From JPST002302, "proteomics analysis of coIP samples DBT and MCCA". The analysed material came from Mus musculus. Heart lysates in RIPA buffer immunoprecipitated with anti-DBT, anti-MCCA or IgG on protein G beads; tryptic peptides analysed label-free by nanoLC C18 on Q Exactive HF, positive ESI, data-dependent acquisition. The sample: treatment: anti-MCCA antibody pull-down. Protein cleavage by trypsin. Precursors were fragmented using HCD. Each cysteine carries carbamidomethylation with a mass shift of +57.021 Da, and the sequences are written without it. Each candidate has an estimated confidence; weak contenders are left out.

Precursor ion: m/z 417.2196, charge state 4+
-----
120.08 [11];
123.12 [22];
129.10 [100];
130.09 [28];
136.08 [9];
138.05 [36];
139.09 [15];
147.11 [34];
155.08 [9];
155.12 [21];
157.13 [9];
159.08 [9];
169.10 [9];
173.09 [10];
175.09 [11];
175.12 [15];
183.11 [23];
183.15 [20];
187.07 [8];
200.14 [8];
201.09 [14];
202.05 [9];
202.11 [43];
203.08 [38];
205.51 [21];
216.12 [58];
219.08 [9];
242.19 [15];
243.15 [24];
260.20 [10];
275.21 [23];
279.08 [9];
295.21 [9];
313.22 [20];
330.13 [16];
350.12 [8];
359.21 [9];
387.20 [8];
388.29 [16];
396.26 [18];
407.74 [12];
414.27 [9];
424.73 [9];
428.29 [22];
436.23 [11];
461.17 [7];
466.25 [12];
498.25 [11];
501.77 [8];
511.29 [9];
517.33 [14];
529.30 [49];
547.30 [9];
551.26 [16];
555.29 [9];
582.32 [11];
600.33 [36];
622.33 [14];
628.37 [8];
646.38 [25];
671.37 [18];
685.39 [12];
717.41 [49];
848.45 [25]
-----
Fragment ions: 129.10 y(1)-H2O; 130.09 y(1)-NH3; 147.11 y(1); 183.11 b(2)-NH3; 200.14 b(2); 275.21 y(2); 295.21 b(3)-H2O; 313.22 b(3); 330.13 internal AEE; 350.12 internal AM(+15.99)M; 359.21 y(6)++; 388.29 y(3); 396.26 b(4)-H2O; 414.27 b(4); 424.73 y(7)++; 461.17 internal MAEE; 466.25 y(8)-CH4SO++; 498.25 y(8)++; 511.29 b(5)-H2O; 517.33 y(4); 529.30 b(5); 582.32 b(6)-H2O; 600.33 b(6); 628.37 y(5)-H2O; 646.38 y(5); 671.37 b(7); 717.41 y(6); 848.45 y(7)
Peptide candidates:
1. KAITDAAM(+15.99)MAEELKK (very high)
Mods: oxidation on M8
Chemical formula: C70H124N18O24S2
Theoretical neutral mass: 1664.8477 Da
Share of listed intensity explained: 51%
Backbone bonds with an ion: 13 of 14
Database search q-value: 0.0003
Neutral mass: 1664.849 Da
Stretches of unproven order: K1-A2